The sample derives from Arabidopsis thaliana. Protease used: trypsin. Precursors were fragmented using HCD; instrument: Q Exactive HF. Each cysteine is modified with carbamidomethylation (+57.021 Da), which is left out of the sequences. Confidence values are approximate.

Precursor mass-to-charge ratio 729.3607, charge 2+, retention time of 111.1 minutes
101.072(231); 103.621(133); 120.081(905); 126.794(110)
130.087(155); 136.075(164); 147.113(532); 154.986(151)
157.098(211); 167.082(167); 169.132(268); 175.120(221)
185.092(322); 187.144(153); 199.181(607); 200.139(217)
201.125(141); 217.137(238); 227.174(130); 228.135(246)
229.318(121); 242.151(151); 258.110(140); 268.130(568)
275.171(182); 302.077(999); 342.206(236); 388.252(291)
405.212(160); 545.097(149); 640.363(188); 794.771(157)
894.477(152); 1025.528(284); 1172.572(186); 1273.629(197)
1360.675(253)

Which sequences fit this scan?
  PSTFMMDFLLQK, very strong, 99%

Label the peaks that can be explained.
147.113 → y(1)
275.171 → y(2)
388.252 → y(3)
894.477 → y(7)
1025.528 → y(8)
1172.572 → y(9)
1273.629 → y(10)
1360.675 → y(11)
185.092 → b(2)
130.087 → y(1)-NH3
167.082 → b(2)-H2O
268.130 → b(3)-H2O
157.098 → a(2)
199.181 → int. LL-CO
227.174 → int. LL
242.151 → int. LQ
101.072 → Imm-Q
120.081 → Imm-F

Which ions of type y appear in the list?
y1, y2, y3, y7, y8, y9, y10 and y11.